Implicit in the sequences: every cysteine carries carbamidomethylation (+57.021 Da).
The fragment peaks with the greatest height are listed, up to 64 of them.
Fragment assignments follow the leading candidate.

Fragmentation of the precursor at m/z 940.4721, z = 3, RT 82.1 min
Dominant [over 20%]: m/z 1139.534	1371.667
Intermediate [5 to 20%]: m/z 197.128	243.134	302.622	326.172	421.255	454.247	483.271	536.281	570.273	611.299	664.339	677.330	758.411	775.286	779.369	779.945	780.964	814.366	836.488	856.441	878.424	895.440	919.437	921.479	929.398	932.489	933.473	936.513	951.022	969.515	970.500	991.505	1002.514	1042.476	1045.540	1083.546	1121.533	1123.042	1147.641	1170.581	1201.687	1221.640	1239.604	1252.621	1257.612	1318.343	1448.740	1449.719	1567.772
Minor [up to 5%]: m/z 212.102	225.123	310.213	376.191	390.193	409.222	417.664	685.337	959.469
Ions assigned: 197.128 internal PV; 212.102 internal NP; 310.213 internal PVL; 326.172 internal PLD; 421.255 y(3); 483.271 b(4); 536.281 y(4); 570.273 y(9)^2; 677.330 b(12)-H2O^2; 814.366 y(6); 856.441 b(7); 929.398 y(7); 969.515 b(8); 1042.476 y(8); 1083.546 b(9); 1121.533 y(9)-H2O; 1139.534 y(9); 1170.581 b(10); 1239.604 b(11)-H2O; 1252.621 y(10); 1257.612 b(11); 1371.667 b(12); 1448.740 y(12); 1567.772 b(14)
Leading candidate: VVFHPEFLNSSNPVLPLDYDDFVR (confidence 0.99)
Modified residues: none; Formula: C132H191N31O38; Calculated mass: 2818.3966 Da; Error: -0.8 ppm; Explained intensity: 56%; Bond coverage: 14 of 23; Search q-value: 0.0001; Protein's organism: Aspergillus brasiliensis; Measured neutral mass: 2818.394 Da; Residues whose order the peaks leave open: V1-H4, P5-F7, P13-V14, Y19-D20, F22-R24

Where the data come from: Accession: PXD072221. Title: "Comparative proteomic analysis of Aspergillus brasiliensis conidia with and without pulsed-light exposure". The sample originates from Aspergillus brasiliensis CBS 101740. Recorded for this sample: strain: CBS 101740; material: conidia; treatment: untreated control; dose: 0 J/cm2. Protease for the digest: trypsin. Data acquired on Q Exactive HF.